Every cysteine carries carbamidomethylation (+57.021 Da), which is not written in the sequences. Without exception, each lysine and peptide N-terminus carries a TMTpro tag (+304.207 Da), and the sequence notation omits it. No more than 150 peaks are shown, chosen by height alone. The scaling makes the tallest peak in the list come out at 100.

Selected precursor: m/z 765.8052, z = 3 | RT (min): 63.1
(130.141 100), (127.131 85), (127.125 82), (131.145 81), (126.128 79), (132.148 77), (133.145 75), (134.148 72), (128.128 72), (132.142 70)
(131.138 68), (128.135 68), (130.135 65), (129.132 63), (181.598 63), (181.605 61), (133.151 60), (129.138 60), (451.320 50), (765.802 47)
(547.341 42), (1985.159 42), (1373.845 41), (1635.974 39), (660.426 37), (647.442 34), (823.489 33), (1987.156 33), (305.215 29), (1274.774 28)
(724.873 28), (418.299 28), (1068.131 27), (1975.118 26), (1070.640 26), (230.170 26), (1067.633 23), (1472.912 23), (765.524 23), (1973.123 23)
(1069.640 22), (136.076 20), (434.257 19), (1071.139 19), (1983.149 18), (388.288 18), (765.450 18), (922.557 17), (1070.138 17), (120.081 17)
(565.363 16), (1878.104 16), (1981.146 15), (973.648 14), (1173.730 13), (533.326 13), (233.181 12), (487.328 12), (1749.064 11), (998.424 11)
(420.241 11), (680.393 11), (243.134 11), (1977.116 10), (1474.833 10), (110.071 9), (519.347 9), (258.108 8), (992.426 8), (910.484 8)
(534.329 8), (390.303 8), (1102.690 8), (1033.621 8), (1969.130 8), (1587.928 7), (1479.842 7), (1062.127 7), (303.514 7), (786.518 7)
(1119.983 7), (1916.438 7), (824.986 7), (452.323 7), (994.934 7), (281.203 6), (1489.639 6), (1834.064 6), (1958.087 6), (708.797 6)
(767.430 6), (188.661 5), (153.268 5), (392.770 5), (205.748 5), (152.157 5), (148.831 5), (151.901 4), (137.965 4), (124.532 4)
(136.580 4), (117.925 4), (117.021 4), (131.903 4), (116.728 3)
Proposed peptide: LEIYVVTAEGLRPVK (high, 99%)
Bonds covered: 11 of 14
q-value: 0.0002
Protein match: DNA damage-binding protein 1 (Ddb1, Q3U1J4)
Protein positions: 39-53
Measured neutral mass: 2294.394 Da
Order taken from the database: G10-R12, P13-V14
Peak labels: 451.320 y1 +K; 647.442 y3 +PV; 973.648 y6 +GLR; 487.328 y6 2+; 1102.690 y7 +E; 1173.730 y8 +A; 1274.774 y9 +T; 1373.845 y10 +V; 1472.912 y11 +V; 1635.974 y12 +Y; 1749.064 y13 +I; 1878.104 y14 +E; 418.299 b1 +L; 547.341 b2 +E; 660.426 b3 +I; 823.489 b4 +Y; 922.557 b5 +V; 824.986 b12 2+; 786.518 y4-NH3; 390.303 a1; 519.347 a2; 765.802 p 3+; 258.108 int(AEG); 136.076 imm. Y; 305.215 cleaved tag; 126.128 tag reporter; 127.125 tag reporter; 127.131 tag reporter; 128.128 tag reporter; 128.135 tag reporter; 129.132 tag reporter; 129.138 tag reporter; 130.135 tag reporter; 130.141 tag reporter; 131.138 tag reporter; 131.145 tag reporter; 132.142 tag reporter; 132.148 tag reporter; 133.145 tag reporter; 133.151 tag reporter; 134.148 tag reporter; 452.323 y1 isotope

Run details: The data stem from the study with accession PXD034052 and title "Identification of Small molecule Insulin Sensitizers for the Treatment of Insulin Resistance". The sample originates from Mus musculus. The study develops a luminescence-based high-throughput assay for GLUT4 translocation and identifies a small-molecule insulin sensitizer that acts through Unc119 proteins, independently of PPAR. Proteomics samples were TMTpro 16-plex labelled, pooled and fractionated, so each run holds a mix of conditions. Reduction, alkylation, SP3 cleanup, trypsin/Lys-C digestion, TMTpro-16plex labelling, pooling, basic pH reverse-phase fractionation (24 fractions, 12 analysed), stage-tip desalting, LC-MS/MS on Orbitrap Eclipse. Experimental condition: multiplex: pooled TMTpro-16plex channels of mixed experimental conditions. Enzyme used for proteolysis: trypsin. Mass spectrometer: Orbitrap Eclipse. Fragmentation method: HCD.